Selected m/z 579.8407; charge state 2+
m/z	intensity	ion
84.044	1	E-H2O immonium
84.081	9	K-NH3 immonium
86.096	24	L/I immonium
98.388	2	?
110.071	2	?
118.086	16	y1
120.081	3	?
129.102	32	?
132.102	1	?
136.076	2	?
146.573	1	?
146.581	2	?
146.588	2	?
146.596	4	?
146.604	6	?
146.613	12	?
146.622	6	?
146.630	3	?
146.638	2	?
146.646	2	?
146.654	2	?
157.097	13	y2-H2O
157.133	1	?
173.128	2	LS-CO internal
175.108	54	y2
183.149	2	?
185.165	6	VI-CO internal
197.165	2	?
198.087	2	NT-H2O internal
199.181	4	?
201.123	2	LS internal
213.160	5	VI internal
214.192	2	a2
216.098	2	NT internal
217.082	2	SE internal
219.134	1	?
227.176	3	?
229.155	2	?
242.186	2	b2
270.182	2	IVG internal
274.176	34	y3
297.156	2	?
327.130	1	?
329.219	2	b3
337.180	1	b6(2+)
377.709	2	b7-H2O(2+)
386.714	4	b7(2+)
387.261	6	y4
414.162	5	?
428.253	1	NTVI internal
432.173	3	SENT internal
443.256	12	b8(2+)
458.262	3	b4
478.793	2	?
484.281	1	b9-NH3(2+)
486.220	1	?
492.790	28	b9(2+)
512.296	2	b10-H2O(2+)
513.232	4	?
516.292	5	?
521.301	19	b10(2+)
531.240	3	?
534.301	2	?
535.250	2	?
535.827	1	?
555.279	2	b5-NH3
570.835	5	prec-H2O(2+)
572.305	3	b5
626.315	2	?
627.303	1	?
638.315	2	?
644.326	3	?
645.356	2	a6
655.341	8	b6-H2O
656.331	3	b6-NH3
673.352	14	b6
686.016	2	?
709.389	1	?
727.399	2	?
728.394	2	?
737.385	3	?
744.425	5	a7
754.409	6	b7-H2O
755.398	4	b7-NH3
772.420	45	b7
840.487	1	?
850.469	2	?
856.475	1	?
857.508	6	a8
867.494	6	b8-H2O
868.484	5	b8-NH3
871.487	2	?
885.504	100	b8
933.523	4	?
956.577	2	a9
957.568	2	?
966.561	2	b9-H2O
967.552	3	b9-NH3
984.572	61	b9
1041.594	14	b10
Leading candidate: KLSENTVIVGV
Match confidence: 99%
Formula: C51H91N13O17 | Error: +1.1 ppm | Cleavages seen: 9 of 10 | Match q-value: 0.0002 | Precursor neutral mass: 1157.667 Da | Order not fixed by the main ion series: K1-L2

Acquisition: Organism of origin: Homo sapiens. Peptides analyzed as is, no protease digest. Measured on Orbitrap Fusion (HCD).